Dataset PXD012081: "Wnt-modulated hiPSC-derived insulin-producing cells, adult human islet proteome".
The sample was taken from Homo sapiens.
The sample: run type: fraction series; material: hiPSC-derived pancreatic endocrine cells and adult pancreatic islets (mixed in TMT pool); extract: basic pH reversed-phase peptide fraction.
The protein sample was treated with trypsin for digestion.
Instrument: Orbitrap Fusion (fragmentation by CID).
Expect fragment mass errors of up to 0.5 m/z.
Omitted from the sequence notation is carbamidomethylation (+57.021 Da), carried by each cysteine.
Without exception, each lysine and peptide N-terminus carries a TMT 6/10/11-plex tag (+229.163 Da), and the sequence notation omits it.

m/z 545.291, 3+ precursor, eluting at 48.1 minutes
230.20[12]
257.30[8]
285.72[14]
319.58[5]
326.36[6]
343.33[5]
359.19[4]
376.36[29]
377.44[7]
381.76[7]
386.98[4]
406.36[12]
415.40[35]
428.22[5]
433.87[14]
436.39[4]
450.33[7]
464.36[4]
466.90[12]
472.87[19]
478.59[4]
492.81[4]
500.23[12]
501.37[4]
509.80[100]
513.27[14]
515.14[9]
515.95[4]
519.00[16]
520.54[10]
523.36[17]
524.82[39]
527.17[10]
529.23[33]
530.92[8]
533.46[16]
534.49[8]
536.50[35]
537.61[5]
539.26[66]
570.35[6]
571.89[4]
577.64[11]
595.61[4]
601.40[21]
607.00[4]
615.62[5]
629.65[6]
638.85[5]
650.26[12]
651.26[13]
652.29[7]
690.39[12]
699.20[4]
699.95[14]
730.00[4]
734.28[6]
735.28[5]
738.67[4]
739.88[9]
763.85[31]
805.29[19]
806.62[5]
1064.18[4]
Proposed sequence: EAFLN(deam)GSDGHK
Posterior probability: 99%
PTMs: deamidation on N5
Explained intensity: 34%
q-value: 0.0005
From protein: Cell adhesion molecule 4 (CADM4, Q8NFZ8)
Protein's organism: Homo sapiens
Observed mass: 1632.851 Da
Residues the ladder does not order: E1-F3
Identified fragments:
376.36 → y1
513.27 → y2
257.30 → y2^2
570.35 → y3
285.72 → y3^2
343.33 → y4^2
386.98 → y5^2
415.40 → y6^2
472.87 → y7^2
529.23 → y8^2
690.39 → b4
805.29 → b5
406.36 → y6-H2O^2
539.26 → precursor-H2O^3
377.44 → y1 isotope